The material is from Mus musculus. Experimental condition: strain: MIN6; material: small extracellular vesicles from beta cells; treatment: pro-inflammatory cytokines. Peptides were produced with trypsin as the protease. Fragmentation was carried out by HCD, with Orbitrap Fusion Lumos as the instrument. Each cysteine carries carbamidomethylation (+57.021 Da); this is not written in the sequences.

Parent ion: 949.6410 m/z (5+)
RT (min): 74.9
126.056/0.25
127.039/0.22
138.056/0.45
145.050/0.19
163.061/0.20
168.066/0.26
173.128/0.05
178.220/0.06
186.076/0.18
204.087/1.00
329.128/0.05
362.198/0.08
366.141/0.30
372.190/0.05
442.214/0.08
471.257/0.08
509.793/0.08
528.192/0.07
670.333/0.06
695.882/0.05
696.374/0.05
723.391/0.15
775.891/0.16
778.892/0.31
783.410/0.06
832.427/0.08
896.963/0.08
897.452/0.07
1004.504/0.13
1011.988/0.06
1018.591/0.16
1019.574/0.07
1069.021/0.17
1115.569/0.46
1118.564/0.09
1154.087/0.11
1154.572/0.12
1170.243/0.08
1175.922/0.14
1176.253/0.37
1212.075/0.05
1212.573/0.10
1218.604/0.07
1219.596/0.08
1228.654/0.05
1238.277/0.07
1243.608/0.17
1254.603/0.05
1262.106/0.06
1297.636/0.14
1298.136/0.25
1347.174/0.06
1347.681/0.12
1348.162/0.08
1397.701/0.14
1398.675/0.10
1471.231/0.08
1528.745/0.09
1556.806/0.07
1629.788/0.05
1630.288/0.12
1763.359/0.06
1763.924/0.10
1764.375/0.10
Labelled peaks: 138.06 (HexNAc fragment) | 168.07 (HexNAc-2H2O) | 173.13 (a2) | 186.08 (HexNAc-H2O) | 204.09 (HexNAc) | 362.20 (y6++) | 366.14 (HexHexNAc) | 372.19 (b4) | 471.26 (b5) | 509.79 (y9++) | 528.19 (Hex2HexNAc) | 695.88 (y13++) | 723.39 (y6) | 775.89 (y14++) | 832.43 (y15++) | 896.96 (y16++) | 1004.50 (y18++) | 1018.59 (y9) | 1069.02 (y19++) | 1118.56 (y20++) | 1154.09 (y21++) | 1175.92 (Y0+++) | 1176.25 (Y0+++ M+1) | 1218.60 (y22++) | 1219.60 (b12) | 1243.61 (Y1+++) | 1297.64 (y24++) | 1298.14 (y24++ M+1) | 1347.17 (y25++) | 1347.68 (y25++ M+1) | 1397.70 (y26++) | 1471.23 (y27++) | 1763.36 (Y0++)
Plausible peptides:
#1 SLGNVN[+1216.4229]FTVSAEAVESQELCGSEVPVVPEHGRK at M+2 - 90%
PTMs: an N-glycan of composition HexNAc2Hex5 on N6
Elemental formula: C196H317N45O88S
Calculated monoisotopic mass: 4741.1434 Da
Matched intensity: 61%
Cleavages seen: 17 of 32
From protein: Alpha-2-macroglobulin (A2M, Q7SIH1)
Position in protein: 865-897
Precursor neutral mass: 4743.169 Da (M+2 peak)